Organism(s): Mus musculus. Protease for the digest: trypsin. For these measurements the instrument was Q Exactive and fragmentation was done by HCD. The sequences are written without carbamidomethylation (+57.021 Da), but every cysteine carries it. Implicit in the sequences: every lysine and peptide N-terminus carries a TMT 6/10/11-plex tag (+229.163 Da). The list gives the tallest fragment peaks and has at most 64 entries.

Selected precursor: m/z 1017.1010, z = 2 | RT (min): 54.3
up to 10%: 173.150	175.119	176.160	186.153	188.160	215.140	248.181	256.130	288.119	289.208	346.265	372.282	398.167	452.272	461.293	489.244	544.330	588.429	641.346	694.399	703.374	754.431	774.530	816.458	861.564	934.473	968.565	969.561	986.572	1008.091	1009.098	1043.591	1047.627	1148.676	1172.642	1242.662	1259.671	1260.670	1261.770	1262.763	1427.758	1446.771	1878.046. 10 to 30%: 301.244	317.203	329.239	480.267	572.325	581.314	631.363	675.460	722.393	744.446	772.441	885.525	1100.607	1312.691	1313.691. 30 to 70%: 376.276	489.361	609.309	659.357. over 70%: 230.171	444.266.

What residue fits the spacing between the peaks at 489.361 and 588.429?
The gap comes to 99.068. The residue that fits is valine (V), residue mass 99.068.

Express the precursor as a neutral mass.
The value is 2032.187 Da, the product of (m/z − 1.00728) and 2.

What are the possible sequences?
VDQSILTGESVSVIK
Chance of being right: 99%
Other contenders: n/a

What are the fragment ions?
internal-LT at 215.140; tag ion at 230.171; internal-TGE at 288.119; a1 at 301.244; b1 at 329.239; y1 at 376.276; b2 at 444.266; y2 at 489.361; a3 at 544.330; b3 at 572.325; y3 at 588.429; a4 at 631.363; b4-H2O at 641.346; b4 at 659.357; y4 at 675.460; a5 at 744.446; b5-H2O at 754.431; b5 at 772.441; y5 at 774.530; y6 at 861.564; b6 at 885.525; b7-H2O at 968.565; b7-H2O M+1 at 969.561; b7 at 986.572; prec-H2O²⁺ at 1008.091; b8 at 1043.591; y8 at 1047.627; y9 at 1148.676; b9 at 1172.642; b10 at 1259.671; b10 M+1 at 1260.670; y10 at 1261.770; y10 M+1 at 1262.763; b12-H2O at 1427.758

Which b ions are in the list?
b1, b2, b3, b4, b5, b6, b7, b8, b9 and b10.

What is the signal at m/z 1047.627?
The ion y8 gives the peak at m/z 1047.627; it corresponds to the last 8 residues (GESVSVIK), charge 1+.